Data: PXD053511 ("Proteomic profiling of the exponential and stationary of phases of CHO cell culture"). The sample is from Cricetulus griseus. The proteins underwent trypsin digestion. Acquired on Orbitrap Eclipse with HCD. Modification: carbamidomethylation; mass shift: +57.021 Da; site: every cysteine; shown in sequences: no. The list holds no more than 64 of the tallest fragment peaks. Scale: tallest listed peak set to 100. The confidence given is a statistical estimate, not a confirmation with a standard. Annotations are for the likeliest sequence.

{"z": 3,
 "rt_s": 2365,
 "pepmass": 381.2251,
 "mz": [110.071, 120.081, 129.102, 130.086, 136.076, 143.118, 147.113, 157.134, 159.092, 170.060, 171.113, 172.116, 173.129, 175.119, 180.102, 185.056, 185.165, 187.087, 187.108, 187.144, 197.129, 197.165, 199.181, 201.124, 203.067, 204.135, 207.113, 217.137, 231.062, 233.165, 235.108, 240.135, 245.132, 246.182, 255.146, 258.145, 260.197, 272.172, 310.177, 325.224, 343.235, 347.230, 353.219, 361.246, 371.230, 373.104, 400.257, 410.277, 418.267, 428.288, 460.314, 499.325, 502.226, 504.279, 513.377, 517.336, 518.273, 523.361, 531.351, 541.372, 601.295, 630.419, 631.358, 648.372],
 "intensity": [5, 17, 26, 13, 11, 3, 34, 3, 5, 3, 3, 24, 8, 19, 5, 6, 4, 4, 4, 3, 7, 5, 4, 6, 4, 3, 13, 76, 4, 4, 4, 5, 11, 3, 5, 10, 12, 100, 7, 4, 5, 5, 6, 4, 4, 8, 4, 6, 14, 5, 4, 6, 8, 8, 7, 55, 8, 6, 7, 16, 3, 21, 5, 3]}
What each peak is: y_1 +R = 175.119; y_2 +P = 272.172; y_4 +DD = 502.226; y_5 +V = 601.295; b_4 = 428.288; b_5 +L = 541.372; y_2-NH3 = 255.146; b_4-H2O = 410.277; b_5-H2O = 523.361; a_5 = 513.377
Top candidate: KVLSLVDDPR
Probability correct: 99%
Modifications: none | Molecular formula: C50H88N14O16 | Bond coverage: 5 of 9 | Measured neutral mass: 1140.653 Da | Residues the ladder does not order: K1-S4